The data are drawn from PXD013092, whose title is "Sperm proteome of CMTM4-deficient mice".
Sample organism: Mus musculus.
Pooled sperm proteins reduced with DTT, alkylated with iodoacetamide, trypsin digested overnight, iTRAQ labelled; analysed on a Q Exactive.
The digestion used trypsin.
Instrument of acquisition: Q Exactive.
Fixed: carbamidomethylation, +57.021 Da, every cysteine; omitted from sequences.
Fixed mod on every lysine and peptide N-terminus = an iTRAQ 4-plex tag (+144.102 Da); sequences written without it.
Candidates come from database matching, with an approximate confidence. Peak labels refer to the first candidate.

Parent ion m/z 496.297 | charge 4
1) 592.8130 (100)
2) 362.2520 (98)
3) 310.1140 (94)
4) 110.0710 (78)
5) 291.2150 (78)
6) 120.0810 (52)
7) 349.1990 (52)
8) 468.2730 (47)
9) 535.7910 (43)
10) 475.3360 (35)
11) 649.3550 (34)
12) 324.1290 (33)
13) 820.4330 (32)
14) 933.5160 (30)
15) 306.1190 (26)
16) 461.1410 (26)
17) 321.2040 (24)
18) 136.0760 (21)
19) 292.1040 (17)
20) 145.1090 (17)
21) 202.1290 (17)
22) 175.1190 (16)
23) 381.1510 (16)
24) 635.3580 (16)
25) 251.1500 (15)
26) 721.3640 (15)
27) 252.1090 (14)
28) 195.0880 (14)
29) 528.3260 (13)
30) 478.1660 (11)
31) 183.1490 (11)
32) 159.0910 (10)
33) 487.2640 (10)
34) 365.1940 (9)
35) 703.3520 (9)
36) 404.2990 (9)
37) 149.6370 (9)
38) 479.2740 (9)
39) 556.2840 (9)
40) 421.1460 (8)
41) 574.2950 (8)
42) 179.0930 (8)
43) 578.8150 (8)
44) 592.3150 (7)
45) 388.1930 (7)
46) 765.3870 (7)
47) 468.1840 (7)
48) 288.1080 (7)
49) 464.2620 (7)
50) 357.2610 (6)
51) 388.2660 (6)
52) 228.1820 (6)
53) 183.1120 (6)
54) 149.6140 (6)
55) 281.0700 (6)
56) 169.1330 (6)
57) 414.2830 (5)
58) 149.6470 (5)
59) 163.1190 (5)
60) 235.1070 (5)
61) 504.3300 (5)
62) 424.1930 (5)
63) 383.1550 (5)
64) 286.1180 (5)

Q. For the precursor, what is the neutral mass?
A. M = (m/z − 1.00728) × 4 = 1981.159 Da.

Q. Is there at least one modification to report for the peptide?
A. No, there is none to report.

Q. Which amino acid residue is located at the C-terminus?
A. Residue: lysine (K).

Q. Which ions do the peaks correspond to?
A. immonium H = 110.0710 | immonium F = 120.0810 | intact tag = 145.1090 | internal SF = 235.1070 | internal IH = 251.1500 | internal HN = 252.1090 | y1 = 291.2150 | y2 = 362.2520 | internal IHN = 365.1940 | b2 = 388.1930 | internal VIHN = 464.2620 | y3 = 475.3360 | b3 = 487.2640 | b8 2+ = 535.7910 | b4-H2O = 556.2840 | b4 = 574.2950 | b9 2+ = 592.8130 | b10 2+ = 649.3550 | b5-H2O = 703.3520 | b5 = 721.3640 | b6 = 820.4330 | b7 = 933.5160

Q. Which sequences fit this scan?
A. NEVSFVIHNLPIIAK
Confidence: confident, 99%
Alternative assignments: -

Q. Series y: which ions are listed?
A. y1, y2 and y3.

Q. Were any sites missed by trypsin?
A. Zero.

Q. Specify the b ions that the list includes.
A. b2, b3, b4, b5, b6, b7, b8, b9 and b10.